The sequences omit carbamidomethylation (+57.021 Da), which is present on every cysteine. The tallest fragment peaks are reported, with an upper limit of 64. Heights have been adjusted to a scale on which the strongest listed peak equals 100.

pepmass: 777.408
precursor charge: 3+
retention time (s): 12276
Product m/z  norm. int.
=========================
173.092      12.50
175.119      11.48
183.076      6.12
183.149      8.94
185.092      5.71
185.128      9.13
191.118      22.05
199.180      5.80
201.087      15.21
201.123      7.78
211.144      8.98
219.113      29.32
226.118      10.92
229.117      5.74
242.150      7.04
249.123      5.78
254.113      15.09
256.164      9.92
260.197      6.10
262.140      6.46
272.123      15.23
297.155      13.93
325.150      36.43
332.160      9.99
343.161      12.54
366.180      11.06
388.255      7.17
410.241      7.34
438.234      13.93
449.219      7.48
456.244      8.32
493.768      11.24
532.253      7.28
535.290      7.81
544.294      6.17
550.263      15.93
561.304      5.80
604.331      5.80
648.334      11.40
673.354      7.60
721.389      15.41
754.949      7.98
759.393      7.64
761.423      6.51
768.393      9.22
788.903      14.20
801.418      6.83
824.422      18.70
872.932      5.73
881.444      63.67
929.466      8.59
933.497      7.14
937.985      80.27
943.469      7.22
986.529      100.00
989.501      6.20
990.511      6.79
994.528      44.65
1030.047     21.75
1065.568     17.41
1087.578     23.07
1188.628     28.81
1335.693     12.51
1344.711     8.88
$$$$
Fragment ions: 260.197 y2 | 388.255 y3 | 604.331 y5 | 933.497 y8 | 788.903 y13^2 | 824.422 y14^2 | 881.444 y15^2 | 937.985 y16^2 | 994.528 y17^2 | 1030.047 y18^2 | 1065.568 y19^2 | 201.087 b2 | 272.123 b3 | 343.161 b4 | 456.244 b5 | 872.932 y15-17^2 | 929.466 y16-17^2 | 183.076 b2-18 | 254.113 b3-18 | 325.150 b4-18 | 438.234 b5-18 | 173.092 a2 | 185.128 internal AL | 201.123 internal VT | 229.117 internal LD | 242.150 internal QL | 256.164 internal AAL
Peptide: EAAALLNACLDRVTEVTDQLK
Estimated confidence: 0.99
Next best: none found
Mods: only the fixed ones
Elemental formula: C98H168N28O35S
Calculated mass: 2329.1948 Da
Intensity explained: 50%
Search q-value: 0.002
Measured neutral mass: 2329.202 Da
Peptide ends: one end was not made by the enzyme

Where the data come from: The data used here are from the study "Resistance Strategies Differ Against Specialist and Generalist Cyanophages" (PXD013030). Proteolysis was carried out with trypsin. Peptides were fragmented with HCD and the spectra were recorded on Q Exactive.